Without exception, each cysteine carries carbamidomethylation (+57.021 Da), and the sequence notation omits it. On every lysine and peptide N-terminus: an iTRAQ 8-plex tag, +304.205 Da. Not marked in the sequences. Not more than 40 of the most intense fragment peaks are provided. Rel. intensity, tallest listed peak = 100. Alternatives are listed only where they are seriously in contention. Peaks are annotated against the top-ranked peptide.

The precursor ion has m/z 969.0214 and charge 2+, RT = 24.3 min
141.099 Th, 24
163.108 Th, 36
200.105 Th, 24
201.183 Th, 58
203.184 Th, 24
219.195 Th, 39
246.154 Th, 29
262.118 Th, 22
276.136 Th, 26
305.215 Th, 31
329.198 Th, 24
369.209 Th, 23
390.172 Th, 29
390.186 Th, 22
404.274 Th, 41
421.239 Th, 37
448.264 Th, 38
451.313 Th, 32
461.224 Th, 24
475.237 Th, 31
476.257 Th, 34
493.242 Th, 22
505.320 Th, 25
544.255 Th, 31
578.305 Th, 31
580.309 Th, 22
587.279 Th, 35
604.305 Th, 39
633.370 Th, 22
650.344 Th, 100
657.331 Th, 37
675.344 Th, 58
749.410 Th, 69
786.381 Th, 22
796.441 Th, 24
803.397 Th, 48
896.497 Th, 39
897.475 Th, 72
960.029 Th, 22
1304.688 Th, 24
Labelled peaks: 404.274 b1, 451.313 y1, 505.320 b2, 633.370 b3, 796.441 b4, 897.475 y5-NH3, 960.029 parent-H2O^2, 1304.688 y8
Candidate: VTQYVQDNFSK
Certainty: firm, 99%
Mods: only the fixed ones; Precursor error: -12.0 ppm; Explained intensity: 19%; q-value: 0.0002

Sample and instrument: The material is from Arachis hypogaea. Recorded for this sample: run type: fraction series; material: shell; extract: high-pH reversed-phase peptide fraction; itraq channels: mixed treatment conditions. The digest was prepared with trypsin. Run on TripleTOF 5600.